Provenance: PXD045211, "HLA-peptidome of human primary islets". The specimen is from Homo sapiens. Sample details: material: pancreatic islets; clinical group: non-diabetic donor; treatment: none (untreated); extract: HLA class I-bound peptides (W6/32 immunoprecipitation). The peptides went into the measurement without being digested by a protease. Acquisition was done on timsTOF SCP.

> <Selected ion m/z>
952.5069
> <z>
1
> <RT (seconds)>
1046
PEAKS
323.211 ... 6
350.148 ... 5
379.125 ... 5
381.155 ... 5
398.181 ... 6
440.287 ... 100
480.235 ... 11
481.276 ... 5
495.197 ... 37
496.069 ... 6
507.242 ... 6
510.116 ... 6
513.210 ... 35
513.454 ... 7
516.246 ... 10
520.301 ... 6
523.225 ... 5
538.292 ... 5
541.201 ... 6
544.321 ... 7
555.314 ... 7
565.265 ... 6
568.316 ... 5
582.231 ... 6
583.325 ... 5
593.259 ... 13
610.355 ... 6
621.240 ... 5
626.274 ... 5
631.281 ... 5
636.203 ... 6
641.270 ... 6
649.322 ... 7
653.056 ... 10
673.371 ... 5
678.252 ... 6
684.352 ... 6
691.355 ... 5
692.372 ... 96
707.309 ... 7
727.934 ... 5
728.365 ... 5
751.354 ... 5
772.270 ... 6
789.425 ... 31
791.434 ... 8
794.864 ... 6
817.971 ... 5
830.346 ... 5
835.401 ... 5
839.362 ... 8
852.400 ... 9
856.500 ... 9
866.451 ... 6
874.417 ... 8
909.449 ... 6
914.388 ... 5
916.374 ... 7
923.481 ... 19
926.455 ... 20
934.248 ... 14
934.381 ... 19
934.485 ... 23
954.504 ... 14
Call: YPHDPPKV
Est. probability: 99%
Modified residues: none
Precursor mass error: +19.1 ppm
Share of listed intensity explained: 49%
Bonds covered: 6 of 7
Species: Homo sapiens
Precursor neutral mass: 951.500 Da
Order not fixed by the main ion series: none
Fragment ions:
440.287,y4
555.314,y5
692.372,y6
789.425,y7
398.181,b3
513.210,b4
707.309,b6
835.401,b7
538.292,y5-NH3
495.197,b4-H2O
934.485,prec-H2O
323.211,int(PPK)
350.148,int(PHD)